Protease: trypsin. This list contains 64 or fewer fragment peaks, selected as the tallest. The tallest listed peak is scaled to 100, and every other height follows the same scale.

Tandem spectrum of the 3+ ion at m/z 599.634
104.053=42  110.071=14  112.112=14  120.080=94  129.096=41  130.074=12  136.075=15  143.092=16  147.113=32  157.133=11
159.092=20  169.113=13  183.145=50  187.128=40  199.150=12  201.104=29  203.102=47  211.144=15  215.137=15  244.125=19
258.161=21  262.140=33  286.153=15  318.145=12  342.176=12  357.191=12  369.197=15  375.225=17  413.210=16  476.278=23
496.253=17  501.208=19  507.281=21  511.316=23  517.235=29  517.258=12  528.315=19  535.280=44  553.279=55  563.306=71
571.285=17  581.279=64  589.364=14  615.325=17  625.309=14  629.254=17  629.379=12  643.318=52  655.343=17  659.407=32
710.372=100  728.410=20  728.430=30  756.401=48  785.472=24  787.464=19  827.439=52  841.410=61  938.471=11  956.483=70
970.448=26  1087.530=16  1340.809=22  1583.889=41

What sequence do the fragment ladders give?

From precursor m/z 599.634 and charge 3+, the neutral mass comes to 1795.880 Da.

y series, reading in from the C-terminus, initial value water plus a proton (19.018):
y1 147.113: +128.095 = K
y2 262.140: +115.027 = D
y3 375.225: +113.085 = L/I
y4 476.278: +101.053 = T
y5 563.306: +87.028 = S
y6 710.372: +147.066 = F
y7 841.410: +131.038 = M
y8 970.448: +129.038 = E
Final y -> MH+: 826.44 = a gap (residues unknown)

b-ion ladder, read starting at the N-terminus, from a single proton (1.007):
b2 215.137: +214.130 = a gap that may be L/I + T (this step gives no order)
b? 496.253: +281.116 = a gap (residues unknown)
b? 643.318: +147.065 = F
b? 756.401: +113.083 = L/I
b? 827.439: +71.038 = A
b? 956.483: +129.044 = E
b? 1087.530: +131.047 = M

What the steps support is [214.130][281.116]FLAEMFSTLDK; they leave the rest open. L is written for L/I.

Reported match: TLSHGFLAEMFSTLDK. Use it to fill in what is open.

Gap 214.130 -> TL (214.132)
Gap 281.116 -> SHG (281.112)
Calculated mass 1795.881 Da; observed 1795.880 Da.

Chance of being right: 0.99
Assignments:
y6 710.372
immonium F 120.080
y5 563.306
b9 956.483
y7 841.410
b8 827.439
b6 643.318
b7 756.401
immonium M 104.053
y2 262.140
y1 147.113
y8 970.448
y4 476.278
a7 728.410
y2-H2O 244.125
a6 615.325
b5 496.253
y3 375.225
b10 1087.530
b2 215.137
immonium H 110.071
b6-H2O 625.309
b9-H2O 938.471